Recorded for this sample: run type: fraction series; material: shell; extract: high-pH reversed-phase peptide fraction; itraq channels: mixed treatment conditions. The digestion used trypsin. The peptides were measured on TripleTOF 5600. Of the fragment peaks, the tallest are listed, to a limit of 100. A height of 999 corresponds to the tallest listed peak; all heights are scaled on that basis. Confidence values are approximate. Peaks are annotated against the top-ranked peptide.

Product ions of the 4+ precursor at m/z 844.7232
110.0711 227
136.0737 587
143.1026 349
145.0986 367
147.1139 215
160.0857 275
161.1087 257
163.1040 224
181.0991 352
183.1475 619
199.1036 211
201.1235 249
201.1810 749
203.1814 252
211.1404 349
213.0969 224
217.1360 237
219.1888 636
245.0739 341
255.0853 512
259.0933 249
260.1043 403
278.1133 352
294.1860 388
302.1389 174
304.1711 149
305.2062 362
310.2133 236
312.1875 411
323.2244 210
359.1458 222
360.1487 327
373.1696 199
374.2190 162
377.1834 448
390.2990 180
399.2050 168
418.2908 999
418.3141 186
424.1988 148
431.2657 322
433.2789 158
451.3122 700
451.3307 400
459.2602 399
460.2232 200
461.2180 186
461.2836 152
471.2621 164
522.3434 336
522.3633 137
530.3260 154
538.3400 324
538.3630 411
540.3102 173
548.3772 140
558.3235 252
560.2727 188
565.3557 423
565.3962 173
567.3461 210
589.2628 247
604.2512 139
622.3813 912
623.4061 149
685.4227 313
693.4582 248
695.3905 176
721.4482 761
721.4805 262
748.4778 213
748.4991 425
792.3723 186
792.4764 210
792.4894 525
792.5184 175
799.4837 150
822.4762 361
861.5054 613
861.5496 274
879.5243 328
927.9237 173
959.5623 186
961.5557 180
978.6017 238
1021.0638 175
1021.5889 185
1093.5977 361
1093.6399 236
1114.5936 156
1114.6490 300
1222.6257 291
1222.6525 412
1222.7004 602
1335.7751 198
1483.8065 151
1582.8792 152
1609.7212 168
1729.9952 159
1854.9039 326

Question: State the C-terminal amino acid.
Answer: Residue: lysine (K).

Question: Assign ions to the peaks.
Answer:
immonium H	110.0711
int IPT	312.1875
int ASVD	373.1696
a1	390.2990
b1	418.2908
y1	451.3122
y2	538.3400
int PTLFV	558.3235
b2	565.3557
b3	622.3813
a4	693.4582
b4	721.4482
y4	748.4778
b5	792.4894
b6-H2O	861.5054
b6	879.5243
y6-H2O	959.5623
b7	978.6017
y15++	1021.0638
b8	1093.6399
y7	1114.5936
b9	1222.6525
y10	1483.8065
y11	1582.8792

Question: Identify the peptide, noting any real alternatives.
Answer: [+304.2054]-LFGVASVDEIPTLFVLQQHDNPLSK[+304.2054] (99%)